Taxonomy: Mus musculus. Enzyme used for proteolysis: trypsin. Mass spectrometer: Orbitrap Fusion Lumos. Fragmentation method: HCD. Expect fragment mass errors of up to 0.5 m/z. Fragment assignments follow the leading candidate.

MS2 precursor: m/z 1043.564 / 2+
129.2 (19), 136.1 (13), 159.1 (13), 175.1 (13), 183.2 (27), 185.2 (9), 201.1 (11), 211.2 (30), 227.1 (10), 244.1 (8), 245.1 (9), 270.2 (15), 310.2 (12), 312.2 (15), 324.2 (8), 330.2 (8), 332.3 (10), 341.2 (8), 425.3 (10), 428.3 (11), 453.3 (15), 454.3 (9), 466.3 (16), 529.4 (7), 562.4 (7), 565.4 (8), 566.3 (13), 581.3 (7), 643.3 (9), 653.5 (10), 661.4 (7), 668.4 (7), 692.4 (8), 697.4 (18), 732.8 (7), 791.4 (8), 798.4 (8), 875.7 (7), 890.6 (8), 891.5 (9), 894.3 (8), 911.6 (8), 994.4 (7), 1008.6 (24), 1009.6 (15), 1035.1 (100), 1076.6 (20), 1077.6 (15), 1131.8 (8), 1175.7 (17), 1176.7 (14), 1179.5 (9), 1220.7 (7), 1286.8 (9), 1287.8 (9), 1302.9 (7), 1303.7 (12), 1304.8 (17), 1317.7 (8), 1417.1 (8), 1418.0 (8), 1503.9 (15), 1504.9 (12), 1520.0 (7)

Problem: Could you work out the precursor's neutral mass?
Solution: Take the m/z, subtract 1.00728, multiply what remains by 2, and you get 2085.113 Da.

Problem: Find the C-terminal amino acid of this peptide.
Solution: R, arginine.

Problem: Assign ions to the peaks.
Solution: 1076.6 y9, 1175.7 y10, 466.3 y3, 453.3 b4-NH3, 1503.9 y13, 1077.6 y9 13C, 1176.7 y10 13C, 136.1 immonium Y, 566.3 b5-NH3, 175.1 y1, 1504.9 y13 13C, 1303.7 y11, 1179.5 b11-NH3, 1286.8 y11-NH3, 341.2 b3, 791.4 y6, 890.6 y7, 324.2 b3-NH3, 565.4 b5-H2O, 911.6 b8, 894.3 b8-NH3, 692.4 y5, 562.4 y4-NH3

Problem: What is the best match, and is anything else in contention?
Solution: QPDELSLQVADVVLIYQR
Probability correct: 99%

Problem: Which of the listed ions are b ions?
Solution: b3 and b8.

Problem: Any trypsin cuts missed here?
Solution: None.